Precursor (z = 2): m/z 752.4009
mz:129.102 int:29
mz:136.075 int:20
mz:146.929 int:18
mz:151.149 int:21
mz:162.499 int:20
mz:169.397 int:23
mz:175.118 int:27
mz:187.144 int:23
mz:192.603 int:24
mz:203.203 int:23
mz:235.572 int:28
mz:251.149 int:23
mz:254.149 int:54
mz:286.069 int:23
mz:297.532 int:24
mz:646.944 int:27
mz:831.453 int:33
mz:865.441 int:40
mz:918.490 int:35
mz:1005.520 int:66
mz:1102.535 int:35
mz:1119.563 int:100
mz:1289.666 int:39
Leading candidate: ITGINSSSDLDLLR
Match confidence: 90%
Elemental formula: C63H110N18O24
Calculated monoisotopic mass: 1502.7940 Da
Mass error: -4.5 ppm
Matched intensity: 54%
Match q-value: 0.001
From protein: Uncharacterized protein (Fjoh_2760, A5FG95)
Residues the ladder does not order: I1-T2, G3-I4, S8-L13
Fragment ions: 175.118: y1, 831.453: y7, 918.490: y8, 1005.520: y9, 1119.563: y10, 1289.666: y12, 1102.535: y10-NH3, 254.149: b3-H2O, 187.144: a2

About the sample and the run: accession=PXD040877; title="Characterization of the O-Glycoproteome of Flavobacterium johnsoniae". Taxonomy: Flavobacterium johnsoniae UW101. Conditions of this sample: strain: UW101; extract: SDS-PAGE gel bands, trypsin digest. Peptides were generated by digestion with trypsin. For these measurements the instrument was Orbitrap Fusion Lumos.